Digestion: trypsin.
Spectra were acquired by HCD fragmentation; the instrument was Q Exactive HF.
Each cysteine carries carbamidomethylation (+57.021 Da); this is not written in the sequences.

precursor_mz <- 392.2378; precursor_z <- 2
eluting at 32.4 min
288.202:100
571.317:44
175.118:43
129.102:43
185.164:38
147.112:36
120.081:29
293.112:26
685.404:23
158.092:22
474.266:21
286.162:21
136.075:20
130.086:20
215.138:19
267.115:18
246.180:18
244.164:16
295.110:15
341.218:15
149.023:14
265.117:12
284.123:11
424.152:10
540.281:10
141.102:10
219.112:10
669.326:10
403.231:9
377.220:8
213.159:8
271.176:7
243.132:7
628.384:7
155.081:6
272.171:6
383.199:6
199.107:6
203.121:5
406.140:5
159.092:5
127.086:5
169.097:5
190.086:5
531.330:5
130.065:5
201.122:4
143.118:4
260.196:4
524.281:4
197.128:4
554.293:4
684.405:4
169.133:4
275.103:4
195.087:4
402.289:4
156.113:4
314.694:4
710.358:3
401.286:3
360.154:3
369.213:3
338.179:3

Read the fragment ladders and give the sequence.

Taking the precursor at m/z 392.2378 with its charge of 2+, we get a neutral mass of 782.461 Da.

The y ions, taken from the C-terminus, build up from water plus a proton (19.018):
y1 175.118: +156.100 = R
y2 288.202: +113.084 = L/I
y3 403.231: +115.029 = D
y4 474.266: +71.035 = A
y5 571.317: +97.051 = P
y6 684.405: +113.088 = L/I
Subtract the last y ion from the whole peptide (MH+): 99.06 = V

Peptide match VLPADIR; calc. mass 782.465 Da. The masses do not tell L from I, so that choice is not read from the ladders.

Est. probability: 0.99
Assigned peaks:
158.092,y1-NH3
175.118,y1
185.164,a2
213.159,b2
271.176,y2-NH3
284.123,internal-PAD
286.162,y5^2
288.202,y2
403.231,y3
474.266,y4
554.293,y5-NH3
571.317,y5
684.405,y6